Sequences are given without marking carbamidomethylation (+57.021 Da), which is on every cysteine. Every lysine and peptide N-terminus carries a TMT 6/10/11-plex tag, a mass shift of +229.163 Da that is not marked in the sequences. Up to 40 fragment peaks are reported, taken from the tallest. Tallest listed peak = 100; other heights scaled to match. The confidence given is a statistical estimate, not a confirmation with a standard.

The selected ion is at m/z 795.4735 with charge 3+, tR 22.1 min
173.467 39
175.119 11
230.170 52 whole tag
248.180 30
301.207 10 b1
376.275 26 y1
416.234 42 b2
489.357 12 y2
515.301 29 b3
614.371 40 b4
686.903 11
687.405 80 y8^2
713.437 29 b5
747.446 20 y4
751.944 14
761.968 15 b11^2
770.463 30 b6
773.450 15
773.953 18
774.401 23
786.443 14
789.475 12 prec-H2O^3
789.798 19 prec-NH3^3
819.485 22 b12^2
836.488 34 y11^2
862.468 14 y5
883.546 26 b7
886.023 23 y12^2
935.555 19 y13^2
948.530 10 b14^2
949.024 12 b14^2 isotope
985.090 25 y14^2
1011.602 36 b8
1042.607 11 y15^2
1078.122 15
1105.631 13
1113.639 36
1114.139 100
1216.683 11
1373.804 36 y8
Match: ADVVVGLQPGKDEELK, confident
PTMs: only the fixed ones; Chemical formula: C98[13C]12H185N22[15N]3O32; Cleavages seen: 12 of 15; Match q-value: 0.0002; Precursor neutral mass: 2383.399 Da; Order taken from the database: P9-K11

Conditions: Species: Thermochaetoides thermophila. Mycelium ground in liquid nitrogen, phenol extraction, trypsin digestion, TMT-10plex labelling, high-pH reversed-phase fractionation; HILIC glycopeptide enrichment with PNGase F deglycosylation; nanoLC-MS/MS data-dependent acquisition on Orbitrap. Sample conditions: strain: CGMCC 3.17990; material: mycelium; medium: CCM medium; time: 3 days growth; temperature: 30, 50 and 55 °C mixed in one TMT set; fraction: 15. Proteins were cut into peptides with trypsin. The instrument was Q Exactive Plus, and the fragmentation method was HCD.